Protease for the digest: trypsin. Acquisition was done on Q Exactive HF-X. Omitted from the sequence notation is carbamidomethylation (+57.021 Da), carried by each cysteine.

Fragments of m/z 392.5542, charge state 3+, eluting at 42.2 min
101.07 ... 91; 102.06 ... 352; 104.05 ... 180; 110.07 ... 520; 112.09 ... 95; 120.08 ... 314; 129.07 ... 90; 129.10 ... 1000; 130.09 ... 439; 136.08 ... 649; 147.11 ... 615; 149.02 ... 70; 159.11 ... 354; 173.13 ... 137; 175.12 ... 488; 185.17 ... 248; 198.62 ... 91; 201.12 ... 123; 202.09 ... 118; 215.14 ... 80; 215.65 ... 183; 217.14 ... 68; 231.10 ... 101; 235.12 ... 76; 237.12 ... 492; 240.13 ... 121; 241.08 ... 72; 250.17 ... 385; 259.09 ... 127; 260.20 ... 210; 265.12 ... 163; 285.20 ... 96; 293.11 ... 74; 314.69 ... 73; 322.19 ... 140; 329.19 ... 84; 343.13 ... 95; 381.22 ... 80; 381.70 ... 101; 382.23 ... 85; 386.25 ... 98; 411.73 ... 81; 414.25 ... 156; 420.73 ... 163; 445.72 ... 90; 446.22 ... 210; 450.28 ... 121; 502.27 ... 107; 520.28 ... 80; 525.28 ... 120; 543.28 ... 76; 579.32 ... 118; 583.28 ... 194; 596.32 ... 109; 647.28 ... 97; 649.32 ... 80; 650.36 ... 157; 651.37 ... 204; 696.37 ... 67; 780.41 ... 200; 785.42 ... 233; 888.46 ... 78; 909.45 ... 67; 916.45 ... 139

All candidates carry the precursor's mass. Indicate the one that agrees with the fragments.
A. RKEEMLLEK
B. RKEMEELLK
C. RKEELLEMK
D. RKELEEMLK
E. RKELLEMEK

(D)

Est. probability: 0.99
Peak annotations: 129.10 = y1-H2O, 147.11 = y1, 130.09 = y1-NH3, 102.06 = imm E, 785.42 = b6, 446.22 = y7²⁺, 260.20 = y2, 104.05 = imm M, 414.25 = b3, 916.45 = b7, 502.27 = y4-H2O, 381.70 = y6²⁺, 386.25 = a3, 285.20 = b2, 112.09 = imm R-NH3, 198.62 = b3-H2O²⁺, 649.32 = y5, 520.28 = y4, 888.46 = a7